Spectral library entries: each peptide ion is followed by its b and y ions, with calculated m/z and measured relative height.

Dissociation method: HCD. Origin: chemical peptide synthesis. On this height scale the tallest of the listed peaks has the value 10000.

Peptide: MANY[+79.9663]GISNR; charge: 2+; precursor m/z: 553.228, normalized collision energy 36
974.409/3701 <y8>
903.372/6899 <y7>
789.329/5498 <y6>
560.157/400 <b4>
546.299/10000 <y5>
489.278/2000 <y4>
487.708/500 <y8(2+)>
452.190/1000 <y7(2+)>
376.194/7598 <y3>
317.128/1600 <b3>
289.162/1400 <y2>
203.085/3301 <b2>
175.119/3401 <y1>

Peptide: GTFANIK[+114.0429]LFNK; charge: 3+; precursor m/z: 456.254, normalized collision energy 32
1061.610/1300 <y8>
990.573/3201 <y7>
876.530/2700 <y6>
763.446/8501 <y5>
604.843/300 <y9(2+)>
604.309/800 <b6>
521.308/10000 <y4>
495.790/600 <y7(2+)>
438.769/1899 <y6(2+)>
408.224/7002 <y3>
377.182/300 <b4>
261.156/7500 <y2>
159.076/4299 <b2>
147.113/3201 <y1>
131.081/7002 <y2(2+)>

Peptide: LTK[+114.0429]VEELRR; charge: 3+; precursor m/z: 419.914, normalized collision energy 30
801.458/200 <y6>
702.389/200 <y5>
572.825/10000 <y8(2+)>
522.301/4800 <y7(2+)>
457.277/100 <b3>
444.304/100 <y3>
401.233/2600 <y6(2+)>
351.698/400 <y5(2+)>
287.177/400 <y4(2+)>
222.656/1000 <y3(2+)>
215.139/600 <b2>
175.119/900 <y1>

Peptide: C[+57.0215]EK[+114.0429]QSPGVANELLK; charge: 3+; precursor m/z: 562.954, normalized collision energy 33
1027.578/900 <y10>
940.546/5898 <y9>
901.383/900 <b7>
843.493/8101 <y8>
786.472/3000 <y7>
747.309/1899 <b5>
687.404/10000 <y6>
660.277/800 <b4>
616.366/2800 <y5>
532.218/1600 <b3>
514.293/600 <y10(2+)>
502.324/800 <y4>
470.777/7100 <y9(2+)>
451.195/600 <b7(2+)>
374.158/500 <b5(2+)>
373.281/1000 <y3>
330.642/600 <b4(2+)>
290.081/1100 <b2>
260.197/2600 <y2>
147.113/3201 <y1>

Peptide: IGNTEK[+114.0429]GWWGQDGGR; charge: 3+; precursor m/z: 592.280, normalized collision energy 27
1260.587/200 <y10>
1186.564/100 <b9>
1018.449/1899 <y9>
1000.485/1600 <b8>
961.427/600 <y8>
831.374/2700 <y14(2+)>
814.405/600 <b7>
802.864/800 <y13(2+)>
775.348/4800 <y7>
757.384/1000 <b6>
745.842/1200 <y12(2+)>
695.318/500 <y11(2+)>
630.797/1400 <y10(2+)>
622.296/200 <b10(2+)>
593.786/300 <b9(2+)>
589.269/10000 <y6>
532.247/1700 <y5>
500.746/400 <b8(2+)>
481.217/200 <y8(2+)>
404.189/1899 <y4>
388.178/1200 <y7(2+)>
386.203/200 <b4>
295.138/200 <y6(2+)>
289.162/1700 <y3>
285.156/500 <b3>
266.627/100 <y5(2+)>
232.140/200 <y2>
175.119/300 <y1>
171.113/1000 <b2>

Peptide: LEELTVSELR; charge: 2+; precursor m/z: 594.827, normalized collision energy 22
1075.563/1000 <y9>
946.520/10000 <y8>
817.478/3999 <y7>
772.409/100 <b7>
704.394/8301 <y6>
685.377/800 <b6>
603.346/4199 <y5>
586.308/2000 <b5>
538.285/600 <y9(2+)>
504.278/5000 <y4>
485.261/2400 <b4>
473.764/700 <y8(2+)>
417.246/900 <y3>
372.177/4700 <b3>
352.701/200 <y6(2+)>
288.203/900 <y2>
243.134/7900 <b2>
175.119/400 <y1>

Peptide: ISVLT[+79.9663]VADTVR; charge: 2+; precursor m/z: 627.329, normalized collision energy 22
1140.566/1200 <y10>
1053.534/1100 <y9>
954.466/3301 <y8>
841.382/3401 <y7>
693.358/1200 <b6>
660.367/2100 <y6>
570.787/1600 <y10(2+)>
561.299/10000 <y5>
527.271/2400 <y9(2+)>
490.262/1899 <y4>
413.276/1100 <b4>
300.192/1400 <b3>
201.123/1500 <b2>
175.119/1100 <y1>

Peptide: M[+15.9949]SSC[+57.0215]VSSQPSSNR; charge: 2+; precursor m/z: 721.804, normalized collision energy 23
1208.532/900 <y11>
1121.500/1200 <y10>
961.470/1000 <y9>
883.328/3101 <b8>
862.401/3999 <y8>
775.369/1700 <y7>
688.337/1200 <y6>
668.238/700 <b6>
581.206/1300 <b5>
560.279/10000 <y5>
482.137/700 <b4>
376.194/800 <y3>
235.075/1801 <b2>